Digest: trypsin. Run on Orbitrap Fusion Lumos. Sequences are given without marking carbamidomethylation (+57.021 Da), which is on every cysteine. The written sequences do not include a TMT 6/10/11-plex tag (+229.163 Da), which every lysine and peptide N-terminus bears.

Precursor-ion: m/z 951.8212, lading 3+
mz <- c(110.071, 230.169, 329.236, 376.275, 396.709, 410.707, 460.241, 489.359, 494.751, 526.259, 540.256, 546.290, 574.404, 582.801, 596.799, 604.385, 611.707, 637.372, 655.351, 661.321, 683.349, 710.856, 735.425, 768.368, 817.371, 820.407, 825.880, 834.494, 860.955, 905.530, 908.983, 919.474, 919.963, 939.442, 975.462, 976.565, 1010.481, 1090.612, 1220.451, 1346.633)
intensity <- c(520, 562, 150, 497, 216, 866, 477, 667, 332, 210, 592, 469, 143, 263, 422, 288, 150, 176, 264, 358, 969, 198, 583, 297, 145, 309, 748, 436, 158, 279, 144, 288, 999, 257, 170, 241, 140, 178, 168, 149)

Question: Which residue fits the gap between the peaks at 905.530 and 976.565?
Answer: The difference is 71.035, which corresponds to alanine (A), residue mass 71.037.

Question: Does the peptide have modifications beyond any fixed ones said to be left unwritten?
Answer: No, none to report.

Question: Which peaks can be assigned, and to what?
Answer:
110.071,Imm-H
230.169,whole tag
376.275,y1+
410.707,b6++
460.241,b7++
489.359,y2+
540.256,b8++
546.290,b4+
596.799,b9++
604.385,y3+
655.351,a5+
661.321,b10++
683.349,b5+
710.856,b11++
735.425,y4+
768.368,b12++
820.407,b6+
825.880,b13++
834.494,y5+
905.530,y6+
919.474,b7+
939.442,b15++
976.565,y7+
1010.481,b17++
1090.612,y8+

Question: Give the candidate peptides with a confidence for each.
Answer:
* AGGMHHVCIEVDDINAAVMDLK - 99%

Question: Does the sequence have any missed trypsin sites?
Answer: No site was missed.

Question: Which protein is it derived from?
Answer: VOC domain-containing protein (MCEE, A0ABI7X4Y2), residues 122 to 143.

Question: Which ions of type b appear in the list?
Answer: b4, b5, b6, b7, b8, b9, b10, b11, b12, b13, b15 and b17.